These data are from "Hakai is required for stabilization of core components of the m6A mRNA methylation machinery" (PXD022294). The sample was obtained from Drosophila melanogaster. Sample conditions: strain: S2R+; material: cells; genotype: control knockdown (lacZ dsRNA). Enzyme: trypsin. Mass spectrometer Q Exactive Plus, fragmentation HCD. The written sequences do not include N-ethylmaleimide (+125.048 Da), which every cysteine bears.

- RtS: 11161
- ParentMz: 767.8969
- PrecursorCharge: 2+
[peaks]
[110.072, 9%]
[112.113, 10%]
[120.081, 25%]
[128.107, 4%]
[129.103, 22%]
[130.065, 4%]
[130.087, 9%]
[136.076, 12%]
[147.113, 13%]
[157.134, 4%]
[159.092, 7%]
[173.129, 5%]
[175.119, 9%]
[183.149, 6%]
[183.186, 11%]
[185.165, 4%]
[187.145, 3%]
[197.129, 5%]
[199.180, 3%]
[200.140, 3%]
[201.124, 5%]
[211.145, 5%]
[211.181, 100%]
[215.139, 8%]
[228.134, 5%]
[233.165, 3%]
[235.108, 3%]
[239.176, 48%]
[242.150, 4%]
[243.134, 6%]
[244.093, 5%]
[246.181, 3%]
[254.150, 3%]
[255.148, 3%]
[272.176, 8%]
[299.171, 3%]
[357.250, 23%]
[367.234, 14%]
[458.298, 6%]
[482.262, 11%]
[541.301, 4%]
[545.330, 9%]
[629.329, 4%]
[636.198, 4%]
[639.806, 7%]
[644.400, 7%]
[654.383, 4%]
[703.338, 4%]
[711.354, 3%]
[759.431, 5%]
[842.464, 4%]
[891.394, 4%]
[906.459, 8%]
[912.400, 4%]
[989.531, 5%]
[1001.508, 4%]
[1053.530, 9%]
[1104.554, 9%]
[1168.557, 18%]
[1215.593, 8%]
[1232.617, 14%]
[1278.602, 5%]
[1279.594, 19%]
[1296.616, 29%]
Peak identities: 112.113 = a(1), 120.081 = imm. F, 129.103 = y(1)-H2O, 130.087 = y(1)-NH3, 147.113 = y(1), 183.149 = internal-PL-CO, 200.140 = internal-VQ-CO, 211.145 = internal-PL, 211.181 = a(2), 228.134 = internal-VQ, 239.176 = b(2), 244.093 = internal-QD, 357.250 = y(3), 367.234 = b(3), 458.298 = y(4), 482.262 = b(4), 545.330 = y(5), 629.329 = b(5), 639.806 = y(11)-H2O++, 644.400 = y(6), 759.431 = y(7), 842.464 = y(8)-CH4SO, 891.394 = b(7), 906.459 = y(8), 989.531 = y(9)-CH4SO, 1053.530 = y(9), 1104.554 = y(10)-CH4SO, 1168.557 = y(10), 1232.617 = y(11)-CH4SO, 1278.602 = y(11)-H2O, 1279.594 = y(11)-NH3, 1296.616 = y(11)
Suggested sequence: [Delta:H(2)C(2)]-IVQDFM[Oxidation]DVSTPLK (0.65)
Precursor neutral mass: 1533.779 Da